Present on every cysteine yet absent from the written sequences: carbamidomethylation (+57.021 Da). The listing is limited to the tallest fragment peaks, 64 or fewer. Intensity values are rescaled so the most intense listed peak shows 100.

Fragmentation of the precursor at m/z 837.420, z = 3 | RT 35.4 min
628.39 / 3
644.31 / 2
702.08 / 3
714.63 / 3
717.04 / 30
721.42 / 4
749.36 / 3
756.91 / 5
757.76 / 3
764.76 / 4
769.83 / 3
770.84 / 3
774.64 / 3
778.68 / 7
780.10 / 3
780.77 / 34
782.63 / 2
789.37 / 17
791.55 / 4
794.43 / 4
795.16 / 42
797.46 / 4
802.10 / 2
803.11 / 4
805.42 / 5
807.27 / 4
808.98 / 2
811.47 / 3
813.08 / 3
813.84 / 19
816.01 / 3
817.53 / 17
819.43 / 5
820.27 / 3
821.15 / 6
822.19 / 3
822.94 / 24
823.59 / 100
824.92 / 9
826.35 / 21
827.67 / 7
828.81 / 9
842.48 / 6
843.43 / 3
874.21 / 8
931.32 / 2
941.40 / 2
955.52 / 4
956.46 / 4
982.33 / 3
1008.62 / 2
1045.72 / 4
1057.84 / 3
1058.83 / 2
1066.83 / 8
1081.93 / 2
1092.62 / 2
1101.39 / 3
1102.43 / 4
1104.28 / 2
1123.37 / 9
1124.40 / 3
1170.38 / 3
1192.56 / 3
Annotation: y6 644.31, y8 842.48, y9 955.52, y10 1092.62, y19^2 1123.37, y20^3 795.16, b13-H2O^2 or b13-NH3^2 826.35, y8 13C 843.43
Peptide: KHIVERN(+0.98)TEFYHIPTHSDASK (50%) / KHIVER(+0.98)NTEFYHIPTHSDASK (20%)

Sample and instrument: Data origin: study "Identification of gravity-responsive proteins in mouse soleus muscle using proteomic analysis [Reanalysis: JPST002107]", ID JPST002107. Species of origin: Mus musculus. Conditions of this sample: strain: C57BL/6J; material: soleus muscle; treatment: hindlimb unloading. Cleavage enzyme: trypsin. Instrument = LTQ Orbitrap Elite. Expect fragment mass errors of up to 0.5 m/z.